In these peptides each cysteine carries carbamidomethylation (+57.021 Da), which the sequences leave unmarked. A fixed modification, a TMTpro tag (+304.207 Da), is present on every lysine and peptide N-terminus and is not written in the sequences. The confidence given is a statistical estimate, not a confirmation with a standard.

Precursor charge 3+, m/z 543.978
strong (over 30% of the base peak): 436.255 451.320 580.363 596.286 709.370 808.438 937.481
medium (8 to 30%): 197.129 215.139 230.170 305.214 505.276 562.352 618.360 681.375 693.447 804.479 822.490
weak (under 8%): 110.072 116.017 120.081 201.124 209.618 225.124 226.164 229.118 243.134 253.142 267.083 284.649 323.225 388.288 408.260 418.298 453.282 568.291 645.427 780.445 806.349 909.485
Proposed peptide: MCLVEIEK
How sure: 99%
Next best: n/a
PTMs: only the fixed ones
Intensity explained: 85%
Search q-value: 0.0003
Protein: NADH-ubiquinone oxidoreductase 75 kDa subunit, mitochondrial (NDUFS1, A0A9F2R522)
Residues: 20-27
Organism: Python bivittatus
Neutral mass: 1628.912 Da
Order not shown by the fragments: none
Ions assigned:
- 201.12: int(VE-28)
- 215.14: int(EI-28)
- 225.12: int(EI-18)
- 226.16: y1^2
- 229.12: int(VE)
- 243.13: int(EI)
- 305.21: intact tag
- 408.26: a1
- 436.26: b1
- 451.32: y1
- 562.35: y2-18
- 568.29: a2
- 580.36: y2
- 596.29: b2
- 681.38: a3
- 693.45: y3
- 709.37: b3
- 780.45: a4
- 804.48: y4-18
- 808.44: b4
- 822.49: y4
- 909.49: a5
- 937.48: b5

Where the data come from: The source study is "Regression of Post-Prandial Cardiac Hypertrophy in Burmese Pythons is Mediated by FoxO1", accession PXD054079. This one is from Python bivittatus. Conditions of this sample: material: heart ventricle tissue; mixed: pooled feeding timepoints (TMT multiplex). Enzymatic digestion was performed using trypsin. Measured on Q Exactive HF-X. Fragments with a clear isotope pattern were recalculated as singly charged ions.